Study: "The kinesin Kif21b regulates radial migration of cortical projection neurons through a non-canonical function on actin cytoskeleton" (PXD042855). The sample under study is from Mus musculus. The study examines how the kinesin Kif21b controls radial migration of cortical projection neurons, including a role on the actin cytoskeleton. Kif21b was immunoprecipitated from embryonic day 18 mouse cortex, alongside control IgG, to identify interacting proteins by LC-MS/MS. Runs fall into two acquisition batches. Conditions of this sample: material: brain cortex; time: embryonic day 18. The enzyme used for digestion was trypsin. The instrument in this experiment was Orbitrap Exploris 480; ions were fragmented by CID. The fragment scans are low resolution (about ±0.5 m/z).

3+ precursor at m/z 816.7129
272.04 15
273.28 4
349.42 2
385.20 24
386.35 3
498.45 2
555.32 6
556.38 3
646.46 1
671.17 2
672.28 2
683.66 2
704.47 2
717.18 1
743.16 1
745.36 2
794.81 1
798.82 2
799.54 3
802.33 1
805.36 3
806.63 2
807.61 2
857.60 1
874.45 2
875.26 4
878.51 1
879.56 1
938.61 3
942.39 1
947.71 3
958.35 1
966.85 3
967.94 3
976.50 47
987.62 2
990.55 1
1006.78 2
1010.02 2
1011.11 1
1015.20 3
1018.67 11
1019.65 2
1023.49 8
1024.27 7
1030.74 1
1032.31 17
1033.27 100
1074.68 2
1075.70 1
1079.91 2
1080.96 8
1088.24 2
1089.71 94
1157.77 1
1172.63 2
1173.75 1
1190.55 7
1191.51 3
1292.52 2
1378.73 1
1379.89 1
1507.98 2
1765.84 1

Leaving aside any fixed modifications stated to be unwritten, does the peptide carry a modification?
Yes. To report: oxidation on M4.

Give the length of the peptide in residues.
Peptide length = 22 residues.

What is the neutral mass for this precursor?
2447.117 Da, which is the difference m/z − 1.00728 multiplied by 3.

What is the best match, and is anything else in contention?
TYTM[Oxidation]GTGFDTVTSEEEQGIIPR
Certainty: 0.99

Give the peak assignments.
y2 272.04; y3 385.20; y4 498.45; y5 555.32; b6 671.17; b8 875.26; b11 1190.55; b17²⁺ 947.71; b19²⁺ 1032.31; y19-H2O²⁺ 1033.27; b17-H2O²⁺ 938.61; b18-H2O²⁺ 966.85; b19-H2O²⁺ 1023.49; b20-NH3²⁺ 1080.96; y3 iso1 386.35; b11 iso1 1191.51

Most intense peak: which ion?
mz=1033.27; ion=y19-H2O²⁺; description=the last 19 residues (MGTGFDTVTSEEEQGIIPR), charge 2+ after loss of water

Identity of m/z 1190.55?
The signal at m/z 1190.55 corresponds to b11, namely the first 11 residues (TYTMGTGFDTV), charge 1+.

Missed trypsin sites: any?
Count: 0.